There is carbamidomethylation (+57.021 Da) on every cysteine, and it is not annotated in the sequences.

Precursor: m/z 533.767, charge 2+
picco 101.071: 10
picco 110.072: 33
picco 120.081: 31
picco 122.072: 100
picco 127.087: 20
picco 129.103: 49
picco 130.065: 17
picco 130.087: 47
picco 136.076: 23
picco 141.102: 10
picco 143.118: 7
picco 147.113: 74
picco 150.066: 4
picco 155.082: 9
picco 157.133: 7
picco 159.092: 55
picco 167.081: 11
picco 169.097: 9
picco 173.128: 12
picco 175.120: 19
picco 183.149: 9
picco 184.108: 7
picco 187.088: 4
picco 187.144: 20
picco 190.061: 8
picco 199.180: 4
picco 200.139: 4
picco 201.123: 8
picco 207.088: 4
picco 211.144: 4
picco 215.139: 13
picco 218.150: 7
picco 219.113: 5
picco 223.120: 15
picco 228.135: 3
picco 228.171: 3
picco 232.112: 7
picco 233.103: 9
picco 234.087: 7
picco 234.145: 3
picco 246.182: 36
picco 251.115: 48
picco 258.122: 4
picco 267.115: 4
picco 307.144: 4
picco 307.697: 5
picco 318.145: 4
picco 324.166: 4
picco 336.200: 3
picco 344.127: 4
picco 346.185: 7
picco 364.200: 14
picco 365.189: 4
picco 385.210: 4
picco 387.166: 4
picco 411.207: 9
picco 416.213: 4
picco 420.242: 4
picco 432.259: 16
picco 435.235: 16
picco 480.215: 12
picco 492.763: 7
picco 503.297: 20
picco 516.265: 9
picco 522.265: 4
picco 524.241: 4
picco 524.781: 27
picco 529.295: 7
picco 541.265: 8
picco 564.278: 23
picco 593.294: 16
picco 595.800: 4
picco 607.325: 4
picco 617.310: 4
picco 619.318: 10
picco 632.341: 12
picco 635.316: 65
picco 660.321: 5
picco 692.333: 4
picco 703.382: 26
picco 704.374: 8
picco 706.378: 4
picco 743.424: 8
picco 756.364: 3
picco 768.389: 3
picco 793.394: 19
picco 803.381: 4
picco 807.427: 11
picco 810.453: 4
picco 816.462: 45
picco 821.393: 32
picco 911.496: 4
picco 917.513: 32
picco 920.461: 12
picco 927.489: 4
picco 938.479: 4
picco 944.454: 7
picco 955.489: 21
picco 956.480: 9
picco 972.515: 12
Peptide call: QMTLLDM[+15.9949]AK, probability 99%
PTMs: oxidation on M7
Elemental formula: C44H79N11O15S2
Theoretical neutral mass: 1065.5199 Da
Bonds covered: 8 of 8
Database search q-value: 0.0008
Measured neutral mass: 1065.519 Da
Order taken from the database: none
Explained peaks: y1 at 147.11; y2 at 218.15; y3 at 365.19; y4 at 480.22; y5 at 593.29; y6 at 706.38; y7 at 807.43; y8 at 938.48; y1-H2O at 129.10; y1-NH3 at 130.09; y2-H2O at 200.14; y2-NH3 at 201.12; y4-CH4SO at 416.21; y5-CH4SO at 529.30; y8-H2O at 920.46; b3-NH3 at 344.13; a1 at 101.07; a2 at 232.11

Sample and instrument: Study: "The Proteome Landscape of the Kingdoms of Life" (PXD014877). Recorded for this sample: organism: Gallus gallus; fraction: high-pH fraction 7. Digestion protease: trypsin. Setup: Q Exactive, HCD.